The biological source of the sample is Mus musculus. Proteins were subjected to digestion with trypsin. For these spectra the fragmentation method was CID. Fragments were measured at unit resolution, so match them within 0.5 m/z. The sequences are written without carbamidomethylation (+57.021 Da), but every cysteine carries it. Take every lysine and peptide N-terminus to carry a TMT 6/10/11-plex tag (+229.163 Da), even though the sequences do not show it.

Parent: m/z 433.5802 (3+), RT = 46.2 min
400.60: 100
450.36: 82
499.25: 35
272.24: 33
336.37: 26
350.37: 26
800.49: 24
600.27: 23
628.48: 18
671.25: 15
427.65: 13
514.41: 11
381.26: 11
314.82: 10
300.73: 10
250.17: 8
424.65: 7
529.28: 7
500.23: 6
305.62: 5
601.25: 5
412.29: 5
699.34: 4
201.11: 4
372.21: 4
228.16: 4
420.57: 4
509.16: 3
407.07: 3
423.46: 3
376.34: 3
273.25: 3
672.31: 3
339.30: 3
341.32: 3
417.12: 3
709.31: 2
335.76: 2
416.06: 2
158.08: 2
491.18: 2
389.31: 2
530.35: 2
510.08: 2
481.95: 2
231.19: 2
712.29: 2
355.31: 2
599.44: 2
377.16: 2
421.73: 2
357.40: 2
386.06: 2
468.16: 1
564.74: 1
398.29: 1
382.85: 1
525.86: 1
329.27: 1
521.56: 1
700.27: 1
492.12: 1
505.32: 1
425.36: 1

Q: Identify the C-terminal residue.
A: Arginine, R.

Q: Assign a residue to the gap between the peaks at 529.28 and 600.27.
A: The gap amounts to 70.99; the matching residue is alanine (A) at residue mass 71.04.

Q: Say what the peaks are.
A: 272.24 [y2], 499.25 [y4], 250.17 [y4^2+], 628.48 [y5], 314.82 [y5^2+], 699.34 [y6], 350.37 [y6^2+], 529.28 [b3], 600.27 [b4], 671.25 [b5], 336.37 [b5^2+], 800.49 [b6], 400.60 [b6^2+], 450.36 [b7^2+], 514.41 [b8^2+], 158.08 [y1-NH3], 427.65 [p-H2O^3+], 500.23 [y4 isotope], 530.35 [b3 isotope], 601.25 [b4 isotope], 672.31 [b5 isotope], 700.27 [y6 isotope]

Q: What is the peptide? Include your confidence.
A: VEAAAEVQPR
Confidence: confident

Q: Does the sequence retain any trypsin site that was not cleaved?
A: Missed sites: 0.

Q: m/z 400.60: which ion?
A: The annotation at m/z 400.60 is b6^2+, which stands for the first 6 residues (VEAAAE), charge 2+.

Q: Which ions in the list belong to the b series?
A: b3, b4, b5, b6, b7 and b8.